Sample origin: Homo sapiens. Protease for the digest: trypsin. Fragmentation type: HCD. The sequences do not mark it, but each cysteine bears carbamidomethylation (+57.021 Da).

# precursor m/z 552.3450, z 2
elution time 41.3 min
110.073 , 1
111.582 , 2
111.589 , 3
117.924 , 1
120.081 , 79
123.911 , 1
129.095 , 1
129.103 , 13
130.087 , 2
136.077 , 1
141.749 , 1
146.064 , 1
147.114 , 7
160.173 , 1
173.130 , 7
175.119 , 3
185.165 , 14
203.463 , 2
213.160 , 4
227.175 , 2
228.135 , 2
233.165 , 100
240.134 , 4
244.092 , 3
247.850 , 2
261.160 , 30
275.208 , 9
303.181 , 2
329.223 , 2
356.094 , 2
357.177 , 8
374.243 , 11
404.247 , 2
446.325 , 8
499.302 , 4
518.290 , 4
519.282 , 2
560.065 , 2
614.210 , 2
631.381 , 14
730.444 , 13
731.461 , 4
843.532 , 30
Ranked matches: {"FILVLNEKK": "99%"}
Molecular formula: C53H90N12O13; Source protein: DNA repair protein XRCC4 (XRCC4, Q13426); Protein positions: 180-188; Measured neutral mass: 1102.675 Da; Order not shown by the fragments: F1-I2
Ions assigned:
110.073 , 1 = unknown
111.582 , 2 = unknown
111.589 , 3 = unknown
117.924 , 1 = unknown
120.081 , 79 = immonium F
123.911 , 1 = unknown
129.095 , 1 = unknown
129.103 , 13 = y1-H2O
130.087 , 2 = y1-NH3
136.077 , 1 = unknown
141.749 , 1 = unknown
146.064 , 1 = unknown
147.114 , 7 = y1
160.173 , 1 = unknown
173.130 , 7 = unknown
175.119 , 3 = unknown
185.165 , 14 = internal-LV-CO
203.463 , 2 = unknown
213.160 , 4 = internal-LV
227.175 , 2 = internal-IL
228.135 , 2 = internal-LN
233.165 , 100 = a2
240.134 , 4 = unknown
244.092 , 3 = internal-NE
247.850 , 2 = unknown
261.160 , 30 = b2
275.208 , 9 = y2
303.181 , 2 = unknown
329.223 , 2 = unknown
356.094 , 2 = unknown
357.177 , 8 = internal-LNE
374.243 , 11 = b3
404.247 , 2 = y3
446.325 , 8 = unknown
499.302 , 4 = unknown
518.290 , 4 = y4
519.282 , 2 = unknown
560.065 , 2 = unknown
614.210 , 2 = unknown
631.381 , 14 = y5
730.444 , 13 = y6
731.461 , 4 = unknown
843.532 , 30 = y7